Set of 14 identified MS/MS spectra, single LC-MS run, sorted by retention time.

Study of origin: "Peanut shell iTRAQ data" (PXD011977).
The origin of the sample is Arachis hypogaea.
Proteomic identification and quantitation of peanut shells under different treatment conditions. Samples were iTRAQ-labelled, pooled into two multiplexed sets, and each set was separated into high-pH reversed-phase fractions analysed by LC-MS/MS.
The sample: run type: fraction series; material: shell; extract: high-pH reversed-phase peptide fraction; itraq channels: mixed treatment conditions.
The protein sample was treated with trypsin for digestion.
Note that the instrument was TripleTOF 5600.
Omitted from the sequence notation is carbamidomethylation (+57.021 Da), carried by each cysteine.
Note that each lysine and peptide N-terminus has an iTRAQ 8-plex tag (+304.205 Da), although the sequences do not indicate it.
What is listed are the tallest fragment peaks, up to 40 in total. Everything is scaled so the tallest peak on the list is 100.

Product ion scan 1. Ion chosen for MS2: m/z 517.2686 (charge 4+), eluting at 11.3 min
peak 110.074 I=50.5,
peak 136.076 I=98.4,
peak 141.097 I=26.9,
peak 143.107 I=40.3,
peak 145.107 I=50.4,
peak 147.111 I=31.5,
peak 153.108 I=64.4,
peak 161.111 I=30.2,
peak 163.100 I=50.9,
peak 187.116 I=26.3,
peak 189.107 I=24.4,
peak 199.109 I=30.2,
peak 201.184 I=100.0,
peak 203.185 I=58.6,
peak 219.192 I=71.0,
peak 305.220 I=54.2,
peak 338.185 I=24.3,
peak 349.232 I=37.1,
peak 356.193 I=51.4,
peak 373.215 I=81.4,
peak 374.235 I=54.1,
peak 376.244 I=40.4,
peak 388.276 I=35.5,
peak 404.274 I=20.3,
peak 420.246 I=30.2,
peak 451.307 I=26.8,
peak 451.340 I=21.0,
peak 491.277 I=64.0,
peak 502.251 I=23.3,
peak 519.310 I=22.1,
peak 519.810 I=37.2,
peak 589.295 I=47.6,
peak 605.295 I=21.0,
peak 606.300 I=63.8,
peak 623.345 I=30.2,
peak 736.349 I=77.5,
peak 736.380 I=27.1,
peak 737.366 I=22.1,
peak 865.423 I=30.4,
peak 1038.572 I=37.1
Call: ADDKYEFSEPTR
Conf.: 99%
Marked peaks: 373.215 = y3, 187.116 = y3²⁺, 589.295 = y5, 736.349 = y6, 376.244 = b1, 491.277 = b2, 606.300 = b3, 519.810 = b4²⁺, 356.193 = y3-NH3, 136.076 = Imm-Y

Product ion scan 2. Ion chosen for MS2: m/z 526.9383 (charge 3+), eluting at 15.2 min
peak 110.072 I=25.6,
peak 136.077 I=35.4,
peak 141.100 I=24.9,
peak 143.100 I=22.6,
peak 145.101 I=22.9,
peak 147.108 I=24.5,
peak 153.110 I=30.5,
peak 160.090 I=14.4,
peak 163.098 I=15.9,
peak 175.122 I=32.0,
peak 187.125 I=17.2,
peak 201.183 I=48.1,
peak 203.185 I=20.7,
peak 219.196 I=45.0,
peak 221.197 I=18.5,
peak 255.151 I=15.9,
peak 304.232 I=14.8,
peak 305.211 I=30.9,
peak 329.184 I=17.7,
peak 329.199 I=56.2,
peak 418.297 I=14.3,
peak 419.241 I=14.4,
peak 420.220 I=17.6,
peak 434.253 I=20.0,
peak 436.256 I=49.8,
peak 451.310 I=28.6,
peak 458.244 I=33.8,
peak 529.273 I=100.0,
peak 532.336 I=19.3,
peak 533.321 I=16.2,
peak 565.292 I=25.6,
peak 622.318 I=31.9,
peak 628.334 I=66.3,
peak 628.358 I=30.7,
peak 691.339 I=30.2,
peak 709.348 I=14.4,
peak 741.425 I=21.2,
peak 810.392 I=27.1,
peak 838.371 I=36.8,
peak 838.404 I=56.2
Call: MEGSEIVAEGPR
Conf.: 99%
Marked peaks: 175.122 = y1, 329.199 = y3, 458.244 = y4, 529.273 = y5, 628.334 = y6, 741.425 = y7, 436.256 = b1, 565.292 = b2, 622.318 = b3, 709.348 = b4, 838.404 = b5, 691.339 = b4-H2O, 810.392 = a5, 305.211 = intact tag

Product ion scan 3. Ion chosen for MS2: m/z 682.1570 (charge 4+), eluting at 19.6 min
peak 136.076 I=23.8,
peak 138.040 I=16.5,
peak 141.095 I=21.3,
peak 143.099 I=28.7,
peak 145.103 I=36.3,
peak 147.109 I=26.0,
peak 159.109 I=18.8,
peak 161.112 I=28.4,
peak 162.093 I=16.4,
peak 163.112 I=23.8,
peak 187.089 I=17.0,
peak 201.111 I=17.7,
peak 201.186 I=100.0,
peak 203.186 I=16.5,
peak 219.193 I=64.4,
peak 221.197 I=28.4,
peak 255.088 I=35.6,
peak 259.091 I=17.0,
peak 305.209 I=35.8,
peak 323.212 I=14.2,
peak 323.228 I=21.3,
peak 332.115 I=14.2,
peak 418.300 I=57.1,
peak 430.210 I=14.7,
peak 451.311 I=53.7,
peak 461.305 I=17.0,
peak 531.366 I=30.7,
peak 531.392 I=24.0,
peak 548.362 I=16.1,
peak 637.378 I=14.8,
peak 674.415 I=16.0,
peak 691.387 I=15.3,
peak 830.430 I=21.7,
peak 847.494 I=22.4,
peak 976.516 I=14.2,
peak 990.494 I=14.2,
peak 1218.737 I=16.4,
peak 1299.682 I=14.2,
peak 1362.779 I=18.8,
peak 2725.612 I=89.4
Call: IINSDEVQSVVRPTKK
Conf.: 90%
Marked peaks: 451.311 = y1, 418.300 = b1, 847.494 = b5, 976.516 = b6

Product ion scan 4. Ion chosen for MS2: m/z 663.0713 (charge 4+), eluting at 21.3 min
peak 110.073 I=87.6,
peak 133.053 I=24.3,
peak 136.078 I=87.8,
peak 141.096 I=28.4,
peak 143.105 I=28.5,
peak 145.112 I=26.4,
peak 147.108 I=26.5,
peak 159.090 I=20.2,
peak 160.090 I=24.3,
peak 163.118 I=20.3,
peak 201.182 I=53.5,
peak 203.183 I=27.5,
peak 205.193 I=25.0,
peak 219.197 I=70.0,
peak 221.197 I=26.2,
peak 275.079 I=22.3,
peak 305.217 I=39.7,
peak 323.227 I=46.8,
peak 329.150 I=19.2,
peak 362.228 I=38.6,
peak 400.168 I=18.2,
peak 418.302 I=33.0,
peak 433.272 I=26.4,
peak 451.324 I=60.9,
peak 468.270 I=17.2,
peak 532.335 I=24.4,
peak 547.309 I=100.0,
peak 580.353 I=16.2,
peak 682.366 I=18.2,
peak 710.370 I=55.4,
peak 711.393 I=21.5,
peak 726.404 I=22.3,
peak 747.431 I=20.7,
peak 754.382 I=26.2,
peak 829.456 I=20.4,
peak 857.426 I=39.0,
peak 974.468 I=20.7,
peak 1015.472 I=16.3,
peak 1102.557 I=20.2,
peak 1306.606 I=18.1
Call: GANYFICNVPGHCESGMK
Conf.: 90%
Marked peaks: 726.404 = y4, 1015.472 = y6, 1306.606 = y9, 362.228 = b1, 433.272 = b2, 547.309 = b3, 710.370 = b4, 857.426 = b5

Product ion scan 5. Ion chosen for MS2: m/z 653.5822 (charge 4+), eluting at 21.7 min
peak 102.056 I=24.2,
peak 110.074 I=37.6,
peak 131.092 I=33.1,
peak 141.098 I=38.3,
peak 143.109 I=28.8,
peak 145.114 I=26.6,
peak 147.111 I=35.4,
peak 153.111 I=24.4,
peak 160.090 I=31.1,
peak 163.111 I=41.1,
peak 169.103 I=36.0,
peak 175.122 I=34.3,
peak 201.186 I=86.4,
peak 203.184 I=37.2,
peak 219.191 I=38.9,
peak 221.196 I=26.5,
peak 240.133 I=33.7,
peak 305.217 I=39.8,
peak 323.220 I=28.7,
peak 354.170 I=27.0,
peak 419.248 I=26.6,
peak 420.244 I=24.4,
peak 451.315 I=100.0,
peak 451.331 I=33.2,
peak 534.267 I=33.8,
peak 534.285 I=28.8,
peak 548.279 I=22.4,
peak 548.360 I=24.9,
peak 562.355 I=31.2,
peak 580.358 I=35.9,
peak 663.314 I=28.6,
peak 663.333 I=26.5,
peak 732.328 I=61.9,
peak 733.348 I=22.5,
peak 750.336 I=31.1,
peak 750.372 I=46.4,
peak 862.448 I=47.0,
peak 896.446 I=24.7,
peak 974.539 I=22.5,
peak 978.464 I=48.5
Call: NDESVEPAANLSALSNDEK
Conf.: 90%
Marked peaks: 451.315 = y1, 580.358 = y2, 896.446 = y5, 419.248 = b1, 534.285 = b2, 663.333 = b3, 750.372 = b4, 978.464 = b6, 562.355 = y2-H2O, 240.133 = internal PAA, 102.056 = Imm-E

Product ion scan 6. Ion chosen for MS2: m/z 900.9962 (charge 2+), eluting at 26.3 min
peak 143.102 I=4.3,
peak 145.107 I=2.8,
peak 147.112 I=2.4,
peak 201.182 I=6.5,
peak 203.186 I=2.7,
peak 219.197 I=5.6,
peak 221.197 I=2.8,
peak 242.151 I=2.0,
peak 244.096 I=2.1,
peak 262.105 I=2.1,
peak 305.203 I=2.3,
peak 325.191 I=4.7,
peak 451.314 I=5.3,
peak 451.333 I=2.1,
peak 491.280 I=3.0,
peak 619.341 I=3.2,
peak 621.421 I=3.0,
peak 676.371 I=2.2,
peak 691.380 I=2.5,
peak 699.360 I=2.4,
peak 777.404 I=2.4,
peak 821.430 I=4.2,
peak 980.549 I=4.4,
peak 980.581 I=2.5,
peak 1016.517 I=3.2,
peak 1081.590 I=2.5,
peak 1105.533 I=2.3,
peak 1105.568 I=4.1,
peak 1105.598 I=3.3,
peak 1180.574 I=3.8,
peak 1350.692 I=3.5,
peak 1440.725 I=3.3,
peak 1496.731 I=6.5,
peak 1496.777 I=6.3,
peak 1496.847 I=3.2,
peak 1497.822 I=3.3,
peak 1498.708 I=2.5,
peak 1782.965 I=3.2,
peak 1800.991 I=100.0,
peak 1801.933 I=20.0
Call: WQTTPFDVAK
Conf.: 90%
Marked peaks: 451.314 = y1, 621.421 = y3, 980.581 = y6, 1081.590 = y7, 491.280 = b1, 619.341 = b2, 821.430 = b4, 1180.574 = b7, 1350.692 = b9, 1800.991 = p

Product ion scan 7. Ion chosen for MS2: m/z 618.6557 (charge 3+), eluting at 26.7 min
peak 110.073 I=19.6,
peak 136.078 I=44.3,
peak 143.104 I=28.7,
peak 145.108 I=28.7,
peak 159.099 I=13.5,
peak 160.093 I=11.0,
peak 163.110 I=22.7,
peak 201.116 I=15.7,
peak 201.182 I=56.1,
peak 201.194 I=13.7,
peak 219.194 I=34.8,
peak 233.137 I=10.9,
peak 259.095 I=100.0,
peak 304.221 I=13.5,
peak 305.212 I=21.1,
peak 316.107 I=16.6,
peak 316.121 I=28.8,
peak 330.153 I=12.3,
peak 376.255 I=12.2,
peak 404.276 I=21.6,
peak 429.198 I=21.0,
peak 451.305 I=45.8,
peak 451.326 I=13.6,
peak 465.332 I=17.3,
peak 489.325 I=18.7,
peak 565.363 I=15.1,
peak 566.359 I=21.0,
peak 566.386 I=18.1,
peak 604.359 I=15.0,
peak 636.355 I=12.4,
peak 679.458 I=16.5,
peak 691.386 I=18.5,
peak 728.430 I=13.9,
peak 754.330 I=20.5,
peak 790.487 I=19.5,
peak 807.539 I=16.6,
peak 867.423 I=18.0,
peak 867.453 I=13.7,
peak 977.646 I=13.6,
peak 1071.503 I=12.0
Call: SCSDLFGFANK
Conf.: 90%
Marked peaks: 451.326 = y1, 565.363 = y2, 754.330 = b4, 867.423 = b5, 1071.503 = b7, 305.212 = intact tag

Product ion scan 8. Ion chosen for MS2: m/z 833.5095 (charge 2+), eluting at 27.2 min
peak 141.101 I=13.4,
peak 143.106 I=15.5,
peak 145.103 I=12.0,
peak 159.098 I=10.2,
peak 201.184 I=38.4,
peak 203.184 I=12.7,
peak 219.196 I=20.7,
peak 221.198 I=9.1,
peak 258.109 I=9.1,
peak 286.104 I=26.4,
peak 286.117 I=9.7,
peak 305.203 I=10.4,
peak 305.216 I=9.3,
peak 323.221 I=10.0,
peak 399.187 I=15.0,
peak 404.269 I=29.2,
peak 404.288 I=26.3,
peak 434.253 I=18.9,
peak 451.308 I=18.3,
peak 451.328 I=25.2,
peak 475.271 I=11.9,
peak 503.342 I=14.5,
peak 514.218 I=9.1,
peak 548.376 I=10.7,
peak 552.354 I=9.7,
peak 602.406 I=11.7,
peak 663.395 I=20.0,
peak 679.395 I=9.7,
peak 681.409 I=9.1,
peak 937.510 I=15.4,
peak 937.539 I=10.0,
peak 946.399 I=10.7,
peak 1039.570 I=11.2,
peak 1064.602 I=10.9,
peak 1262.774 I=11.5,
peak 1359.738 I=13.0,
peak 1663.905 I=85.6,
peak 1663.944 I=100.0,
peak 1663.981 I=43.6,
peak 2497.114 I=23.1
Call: VVVTEVLGGGK
Conf.: 90%
Marked peaks: 1262.774 = y10, 404.288 = b1, 503.342 = b2, 602.406 = b3

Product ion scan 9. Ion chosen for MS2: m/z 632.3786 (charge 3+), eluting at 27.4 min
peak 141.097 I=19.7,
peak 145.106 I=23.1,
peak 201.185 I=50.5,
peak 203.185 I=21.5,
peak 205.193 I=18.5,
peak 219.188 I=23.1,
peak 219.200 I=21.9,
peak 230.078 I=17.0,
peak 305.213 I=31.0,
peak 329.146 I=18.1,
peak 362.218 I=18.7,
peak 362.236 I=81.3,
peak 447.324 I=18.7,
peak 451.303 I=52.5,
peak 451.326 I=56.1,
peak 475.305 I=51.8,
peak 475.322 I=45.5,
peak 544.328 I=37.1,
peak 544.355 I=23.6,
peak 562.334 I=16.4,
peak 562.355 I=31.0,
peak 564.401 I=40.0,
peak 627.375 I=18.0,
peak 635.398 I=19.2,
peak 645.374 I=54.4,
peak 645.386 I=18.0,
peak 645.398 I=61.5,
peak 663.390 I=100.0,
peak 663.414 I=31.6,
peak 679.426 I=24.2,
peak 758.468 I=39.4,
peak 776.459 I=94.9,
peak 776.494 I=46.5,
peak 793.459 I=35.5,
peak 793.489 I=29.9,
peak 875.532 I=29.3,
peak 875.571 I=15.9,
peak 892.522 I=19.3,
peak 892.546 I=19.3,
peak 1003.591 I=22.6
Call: GISTIVQVNDLK
Conf.: 99%
Marked peaks: 451.326 = y1, 564.401 = y2, 679.426 = y3, 793.459 = y4, 892.546 = y5, 362.236 = b1, 475.322 = b2, 562.355 = b3, 663.390 = b4, 776.494 = b5, 1003.591 = b7, 776.459 = y4-NH3, 645.386 = b4-H2O, 758.468 = b5-H2O, 447.324 = a2, 230.078 = internal ND, 329.146 = internal VND, 305.213 = intact tag

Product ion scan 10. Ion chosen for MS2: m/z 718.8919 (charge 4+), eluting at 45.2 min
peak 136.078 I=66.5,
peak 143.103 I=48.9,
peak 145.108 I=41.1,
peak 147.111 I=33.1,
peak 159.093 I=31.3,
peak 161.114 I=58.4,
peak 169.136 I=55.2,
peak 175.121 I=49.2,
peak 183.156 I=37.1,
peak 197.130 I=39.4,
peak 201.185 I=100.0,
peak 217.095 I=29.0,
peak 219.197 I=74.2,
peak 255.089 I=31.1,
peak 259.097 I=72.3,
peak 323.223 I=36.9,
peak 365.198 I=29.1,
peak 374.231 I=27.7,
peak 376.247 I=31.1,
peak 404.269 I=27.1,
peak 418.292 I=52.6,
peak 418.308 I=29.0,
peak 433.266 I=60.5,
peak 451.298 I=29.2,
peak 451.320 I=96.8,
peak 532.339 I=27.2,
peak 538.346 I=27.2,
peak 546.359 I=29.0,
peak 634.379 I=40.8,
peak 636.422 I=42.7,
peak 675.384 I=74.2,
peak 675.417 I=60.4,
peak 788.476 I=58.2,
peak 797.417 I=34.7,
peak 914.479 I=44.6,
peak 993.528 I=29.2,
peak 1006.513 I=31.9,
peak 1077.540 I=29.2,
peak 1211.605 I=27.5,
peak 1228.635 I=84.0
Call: AGIEIVPVFISVDPERDTVEQVR
Conf.: 90%
Marked peaks: 175.121 = y1, 1228.635 = y10, 993.528 = y17²⁺, 376.247 = b1, 433.266 = b2, 546.359 = b3, 675.384 = b4, 788.476 = b5, 1211.605 = y10-NH3

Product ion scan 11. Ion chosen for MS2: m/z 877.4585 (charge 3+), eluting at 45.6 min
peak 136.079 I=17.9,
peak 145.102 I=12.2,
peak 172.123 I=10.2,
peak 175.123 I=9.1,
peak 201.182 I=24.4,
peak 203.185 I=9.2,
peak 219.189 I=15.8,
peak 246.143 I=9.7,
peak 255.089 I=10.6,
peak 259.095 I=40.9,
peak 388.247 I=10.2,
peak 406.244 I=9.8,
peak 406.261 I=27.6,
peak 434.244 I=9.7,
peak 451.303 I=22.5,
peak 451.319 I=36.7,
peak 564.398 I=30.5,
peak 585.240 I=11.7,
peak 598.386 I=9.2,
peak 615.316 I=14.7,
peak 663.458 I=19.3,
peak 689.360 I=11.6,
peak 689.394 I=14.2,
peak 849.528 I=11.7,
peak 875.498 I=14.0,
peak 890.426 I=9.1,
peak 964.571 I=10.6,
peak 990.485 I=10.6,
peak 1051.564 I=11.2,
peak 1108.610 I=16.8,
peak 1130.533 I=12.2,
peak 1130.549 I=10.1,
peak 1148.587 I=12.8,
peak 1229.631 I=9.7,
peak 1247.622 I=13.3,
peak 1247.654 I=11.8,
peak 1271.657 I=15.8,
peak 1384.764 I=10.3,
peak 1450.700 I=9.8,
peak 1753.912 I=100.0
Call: TPWWDASVIYGSNGEVLK
Conf.: 99%
Marked peaks: 451.319 = y1, 564.398 = y2, 663.458 = y3, 849.528 = y5, 406.261 = b1, 689.394 = b3, 990.485 = b5, 1148.587 = b7, 1247.622 = b8, 388.247 = y4-NH3²⁺, 1130.549 = b7-H2O, 1229.631 = b8-H2O, 585.240 = internal PWWD

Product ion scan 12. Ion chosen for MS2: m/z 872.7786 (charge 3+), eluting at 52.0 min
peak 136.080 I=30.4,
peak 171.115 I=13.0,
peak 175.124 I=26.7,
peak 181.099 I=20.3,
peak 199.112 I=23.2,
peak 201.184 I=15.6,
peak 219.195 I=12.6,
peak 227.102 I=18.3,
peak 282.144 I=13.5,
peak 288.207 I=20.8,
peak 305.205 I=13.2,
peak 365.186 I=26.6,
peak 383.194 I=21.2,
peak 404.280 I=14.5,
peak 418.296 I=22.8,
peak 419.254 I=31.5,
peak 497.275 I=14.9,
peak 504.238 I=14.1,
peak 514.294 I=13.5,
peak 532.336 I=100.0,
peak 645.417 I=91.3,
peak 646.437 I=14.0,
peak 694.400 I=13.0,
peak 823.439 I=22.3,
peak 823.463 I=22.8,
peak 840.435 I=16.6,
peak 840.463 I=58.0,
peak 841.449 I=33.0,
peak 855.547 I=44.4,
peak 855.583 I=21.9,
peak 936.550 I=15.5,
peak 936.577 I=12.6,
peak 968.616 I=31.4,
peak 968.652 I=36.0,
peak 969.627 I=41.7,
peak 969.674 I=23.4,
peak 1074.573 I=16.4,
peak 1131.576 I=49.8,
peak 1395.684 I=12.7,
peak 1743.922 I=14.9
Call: NLYQLPTSPEYLFIEEAER
Conf.: 90%
Marked peaks: 504.238 = y4, 1395.684 = y11, 419.254 = b1, 532.336 = b2, 823.463 = b4, 936.550 = b5

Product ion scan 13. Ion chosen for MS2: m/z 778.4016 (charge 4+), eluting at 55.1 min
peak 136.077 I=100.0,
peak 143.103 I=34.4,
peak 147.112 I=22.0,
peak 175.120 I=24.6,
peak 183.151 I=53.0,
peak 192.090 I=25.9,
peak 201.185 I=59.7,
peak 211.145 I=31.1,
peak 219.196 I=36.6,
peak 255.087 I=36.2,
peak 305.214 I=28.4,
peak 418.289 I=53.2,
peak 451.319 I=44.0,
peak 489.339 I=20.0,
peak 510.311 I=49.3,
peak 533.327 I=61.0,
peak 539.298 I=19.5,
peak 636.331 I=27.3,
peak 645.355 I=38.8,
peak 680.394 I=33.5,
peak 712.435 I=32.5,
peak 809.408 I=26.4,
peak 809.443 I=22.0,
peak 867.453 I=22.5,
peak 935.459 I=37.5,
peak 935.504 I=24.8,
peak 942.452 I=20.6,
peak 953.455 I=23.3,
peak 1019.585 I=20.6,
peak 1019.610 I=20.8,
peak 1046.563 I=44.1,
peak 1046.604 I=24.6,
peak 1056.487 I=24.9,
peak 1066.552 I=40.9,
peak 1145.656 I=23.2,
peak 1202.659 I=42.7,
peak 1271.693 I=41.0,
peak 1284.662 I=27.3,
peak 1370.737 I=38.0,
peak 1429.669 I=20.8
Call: LDFEGSLYDDYNLIEPPLNFK
Conf.: 90%
Marked peaks: 451.319 = y1, 712.435 = y3, 1019.610 = y6, 510.311 = y6²⁺, 418.289 = b1, 533.327 = b2, 680.394 = b3, 809.443 = b4, 1066.552 = b7, 935.459 = b6-H2O, 136.077 = Imm-Y, 305.214 = intact tag

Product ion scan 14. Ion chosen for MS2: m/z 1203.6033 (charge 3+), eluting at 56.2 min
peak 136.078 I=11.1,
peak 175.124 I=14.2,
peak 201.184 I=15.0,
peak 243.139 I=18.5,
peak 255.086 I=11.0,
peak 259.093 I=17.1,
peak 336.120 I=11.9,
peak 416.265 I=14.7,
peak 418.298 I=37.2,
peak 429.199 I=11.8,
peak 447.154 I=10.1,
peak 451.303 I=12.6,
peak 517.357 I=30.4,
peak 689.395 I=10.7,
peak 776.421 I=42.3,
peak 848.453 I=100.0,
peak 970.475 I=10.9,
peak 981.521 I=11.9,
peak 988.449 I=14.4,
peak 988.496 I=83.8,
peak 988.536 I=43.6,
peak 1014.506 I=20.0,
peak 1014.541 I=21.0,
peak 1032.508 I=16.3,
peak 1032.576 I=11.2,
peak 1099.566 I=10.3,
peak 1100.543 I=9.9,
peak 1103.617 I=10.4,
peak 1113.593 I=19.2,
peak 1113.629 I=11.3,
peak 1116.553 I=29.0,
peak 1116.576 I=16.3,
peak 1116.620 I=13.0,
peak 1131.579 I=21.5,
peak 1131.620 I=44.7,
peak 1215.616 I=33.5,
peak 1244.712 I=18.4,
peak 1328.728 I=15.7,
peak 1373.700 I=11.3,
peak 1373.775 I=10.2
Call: LVTDDPSVIETTLEQYGDLVQPDSSSVLQR
Conf.: 90%
Marked peaks: 416.265 = y3, 689.395 = y6, 776.421 = y7, 988.496 = y9, 1116.553 = y10, 1215.616 = y11, 1328.728 = y12, 418.298 = b1, 517.357 = b2, 848.453 = b5, 1131.620 = b8, 1244.712 = b9, 1014.541 = b7-H2O, 1113.593 = b8-H2O, 1103.617 = a8, 336.120 = internal YGD, 136.078 = Imm-Y